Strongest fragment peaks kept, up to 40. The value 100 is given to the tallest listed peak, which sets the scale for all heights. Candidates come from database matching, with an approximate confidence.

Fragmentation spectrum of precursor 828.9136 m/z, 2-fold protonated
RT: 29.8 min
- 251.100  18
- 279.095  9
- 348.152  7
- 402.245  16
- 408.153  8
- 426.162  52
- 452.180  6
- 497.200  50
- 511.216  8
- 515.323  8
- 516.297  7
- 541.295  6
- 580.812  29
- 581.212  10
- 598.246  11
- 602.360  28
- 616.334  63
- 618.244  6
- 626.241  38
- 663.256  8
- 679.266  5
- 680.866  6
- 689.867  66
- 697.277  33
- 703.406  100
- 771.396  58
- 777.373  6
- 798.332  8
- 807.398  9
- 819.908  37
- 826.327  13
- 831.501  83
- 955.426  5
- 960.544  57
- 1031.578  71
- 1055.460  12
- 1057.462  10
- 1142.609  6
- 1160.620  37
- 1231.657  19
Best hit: DYFAEAEKTSIVQR (prob. 0.99)
Calculated monoisotopic mass: 1655.8155 Da
Precursor mass error: -1.7 ppm
Matched intensity: 93%
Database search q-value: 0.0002
From protein: Major capsid protein (14, Q9B0A7)
Protein positions: 29-42
Protein's organism: Mycobacterium phage
Residues the ladder does not order: V12-R14
Assignments: 251.10 -> a2, 279.10 -> b2, 348.15 -> FAE internal, 402.25 -> y3, 408.15 -> b3-H2O, 426.16 -> b3, 497.20 -> b4, 511.22 -> YFAE internal, 515.32 -> y4, 516.30 -> y9++, 580.81 -> y10++, 598.25 -> a5, 602.36 -> y5, 616.33 -> y11++, 626.24 -> b5, 679.27 -> b6-H2O, 680.87 -> y12-H2O++, 689.87 -> y12++, 697.28 -> b6, 703.41 -> y6, 771.40 -> y13++, 819.91 -> precursor-H2O++, 826.33 -> b7, 831.50 -> y7, 960.54 -> y8, 1031.58 -> y9, 1055.46 -> b9, 1142.61 -> y10-H2O, 1160.62 -> y10, 1231.66 -> y11

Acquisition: The sample comes from Mycobacterium phage Bxb1. The sample: material: purified phage particles; extract: SDS lysate, S-trap tryptic digest. The proteins underwent trypsin digestion. The data come from timsTOF Pro 2.